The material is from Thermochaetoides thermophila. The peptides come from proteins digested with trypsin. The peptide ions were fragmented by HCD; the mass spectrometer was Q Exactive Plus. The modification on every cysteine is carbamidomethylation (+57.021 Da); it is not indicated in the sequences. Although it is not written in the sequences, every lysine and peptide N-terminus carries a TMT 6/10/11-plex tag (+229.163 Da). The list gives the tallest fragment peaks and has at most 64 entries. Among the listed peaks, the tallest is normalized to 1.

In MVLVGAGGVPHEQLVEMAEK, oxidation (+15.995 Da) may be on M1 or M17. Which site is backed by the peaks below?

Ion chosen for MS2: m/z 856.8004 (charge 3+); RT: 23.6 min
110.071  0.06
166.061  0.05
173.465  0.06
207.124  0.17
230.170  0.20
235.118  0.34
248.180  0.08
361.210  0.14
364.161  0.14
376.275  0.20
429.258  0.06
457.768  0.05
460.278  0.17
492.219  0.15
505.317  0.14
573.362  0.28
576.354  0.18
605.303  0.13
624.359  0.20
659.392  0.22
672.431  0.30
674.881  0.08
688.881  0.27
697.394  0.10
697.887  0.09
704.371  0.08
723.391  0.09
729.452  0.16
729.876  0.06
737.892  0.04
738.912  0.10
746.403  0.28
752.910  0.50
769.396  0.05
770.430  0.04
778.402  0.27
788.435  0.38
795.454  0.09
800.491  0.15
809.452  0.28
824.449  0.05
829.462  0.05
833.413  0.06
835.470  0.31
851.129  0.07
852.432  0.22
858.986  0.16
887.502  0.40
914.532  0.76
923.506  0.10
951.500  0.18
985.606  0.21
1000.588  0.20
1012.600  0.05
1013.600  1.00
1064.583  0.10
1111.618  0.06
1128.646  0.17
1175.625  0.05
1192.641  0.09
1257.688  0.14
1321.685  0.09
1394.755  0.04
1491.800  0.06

The modification is located at M17, i.e. MVLVGAGGVPHEQLVEM[Oxidation]AEK. What is seen for b13^2+ at 752.910, b8 at 914.532 and b9 at 1013.600 fits M17 and does not fit M1.

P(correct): 0.99
Annotation:
* 1013.60 = b9
* 914.53 = b8
* 752.91 = b13^2+
* 887.50 = y6-CH4SO
* 788.44 = y5-CH4SO
* 235.12 = PH internal
* 835.47 = parent-CH4SO^3+
* 672.43 = b4
* 573.36 = b3
* 746.40 = y11-CH4SO^2+
* 809.45 = b14^2+
* 778.40 = y11^2+
* 688.88 = b12^2+
* 852.43 = y5
* 659.39 = y4-CH4SO
* 985.61 = a9
* 376.28 = y1
* 624.36 = b11^2+
* 230.17 = whole tag
* 1000.59 = y7-CH4SO
* 576.35 = y3
* 951.50 = y6
* 460.28 = b2
* 1128.65 = y8-CH4SO
* 207.12 = PH-CO internal
* 729.45 = b5
* 858.99 = b15^2+
* 800.49 = b6
* 492.22 = PHEQ internal
* 364.16 = PHE internal
* 505.32 = y2
* 361.21 = b1
* 1257.69 = y9-CH4SO
* 605.30 = PHEQL internal
* 1064.58 = y7
* 923.51 = b16^2+
* 723.39 = y4
* 1321.69 = y9
* 1192.64 = y8
* 704.37 = PHEQLV internal
* 851.13 = parent-NH3^3+
* 1491.80 = y11-CH4SO
* 110.07 = imm H
* 729.88 = y10^2+
* 1175.63 = y8-NH3
* 769.40 = y11-H2O^2+